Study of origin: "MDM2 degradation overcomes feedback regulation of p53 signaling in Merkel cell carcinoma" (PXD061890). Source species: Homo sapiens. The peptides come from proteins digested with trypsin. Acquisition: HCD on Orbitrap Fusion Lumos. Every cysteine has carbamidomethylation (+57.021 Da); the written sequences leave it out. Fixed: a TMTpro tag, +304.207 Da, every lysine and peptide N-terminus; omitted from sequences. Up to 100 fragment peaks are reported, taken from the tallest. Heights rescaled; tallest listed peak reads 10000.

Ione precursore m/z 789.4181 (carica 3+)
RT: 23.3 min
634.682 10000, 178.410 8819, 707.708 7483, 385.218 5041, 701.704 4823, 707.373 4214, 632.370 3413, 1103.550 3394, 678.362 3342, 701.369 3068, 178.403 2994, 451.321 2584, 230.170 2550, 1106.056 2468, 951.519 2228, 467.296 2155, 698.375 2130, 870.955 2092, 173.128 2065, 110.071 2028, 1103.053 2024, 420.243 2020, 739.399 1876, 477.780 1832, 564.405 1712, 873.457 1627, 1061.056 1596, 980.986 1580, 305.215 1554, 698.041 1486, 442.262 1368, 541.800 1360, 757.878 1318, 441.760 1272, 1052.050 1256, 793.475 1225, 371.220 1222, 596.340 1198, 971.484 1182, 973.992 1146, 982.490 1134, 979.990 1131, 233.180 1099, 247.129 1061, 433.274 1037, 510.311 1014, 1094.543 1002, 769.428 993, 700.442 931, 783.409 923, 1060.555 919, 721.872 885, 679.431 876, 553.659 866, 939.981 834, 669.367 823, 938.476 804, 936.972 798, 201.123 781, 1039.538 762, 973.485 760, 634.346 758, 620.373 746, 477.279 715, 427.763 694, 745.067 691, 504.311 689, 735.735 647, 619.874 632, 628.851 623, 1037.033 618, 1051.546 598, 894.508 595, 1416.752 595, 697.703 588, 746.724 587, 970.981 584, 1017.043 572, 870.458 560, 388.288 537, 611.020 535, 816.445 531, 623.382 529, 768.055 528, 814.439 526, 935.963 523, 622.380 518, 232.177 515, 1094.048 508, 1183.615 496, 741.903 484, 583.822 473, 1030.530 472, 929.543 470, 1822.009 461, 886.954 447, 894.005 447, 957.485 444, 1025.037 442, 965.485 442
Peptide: QAQHLAETGSN[Deamidated]MNDLK (confidence 70%); else QAQHLAETGSNMNDLK with an M+1 precursor (confidence 25%)
A deamidated peptide is hard to tell from a heavier isotope of the unmodified one.
From protein: Superkiller complex protein 3 (SKIC3, Q6PGP7)
Position in protein: 789-804
Peaks accounted for under the best match: imm H = 110.071 | cleaved tag = 305.215 | b4²⁺ = 385.218 | b1 = 433.274 | b5²⁺ = 441.760 | b5²⁺ 13C = 442.262 | y1 = 451.321 | b6²⁺ = 477.279 | b2 = 504.311 | b7²⁺ = 541.800 | y2 = 564.405 | b3 = 632.370 | y3 = 679.431 | b4 = 769.428 | precursor-H2O³⁺ = 783.409 | y4 = 793.475 | y6 = 1039.538 | precursor²⁺ = 1183.615